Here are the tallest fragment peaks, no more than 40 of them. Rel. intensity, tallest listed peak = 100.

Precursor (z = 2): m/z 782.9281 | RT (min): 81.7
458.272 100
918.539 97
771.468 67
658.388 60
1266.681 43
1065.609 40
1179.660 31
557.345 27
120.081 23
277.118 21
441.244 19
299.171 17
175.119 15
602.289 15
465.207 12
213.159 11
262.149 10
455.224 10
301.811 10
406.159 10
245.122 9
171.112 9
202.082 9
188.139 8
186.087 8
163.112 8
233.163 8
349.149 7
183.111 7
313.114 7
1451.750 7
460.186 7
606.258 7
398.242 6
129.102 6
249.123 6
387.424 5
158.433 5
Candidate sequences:
1) IGQSNFFLTVPVSR - confident
Modified residues: none
Error: +0.5 ppm
Explained intensity: 78%
Bonds covered: 12 of 13
Observed mass: 1563.842 Da
Order taken from the database: P11-V12
Marked peaks: imm F = 120.081; b2 = 171.112; y1 = 175.119; internal GQ = 186.087; internal SN = 202.082; y2-NH3 = 245.122; y2 = 262.149; b3 = 299.171; internal SNF = 349.149; y4-NH3 = 441.244; y4 = 458.272; y5 = 557.345; y6 = 658.388; y7 = 771.468; y8 = 918.539; y9 = 1065.609; y10 = 1179.660; y11 = 1266.681; y13 = 1451.750

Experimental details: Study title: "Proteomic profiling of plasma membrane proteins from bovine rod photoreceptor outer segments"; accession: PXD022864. Species listed for the study: Bos taurus and Mus musculus. Experimental condition: material: retina serial section; section number: 2. Cleaved with trypsin. The spectra come from Q Exactive HF, and fragmentation was by HCD.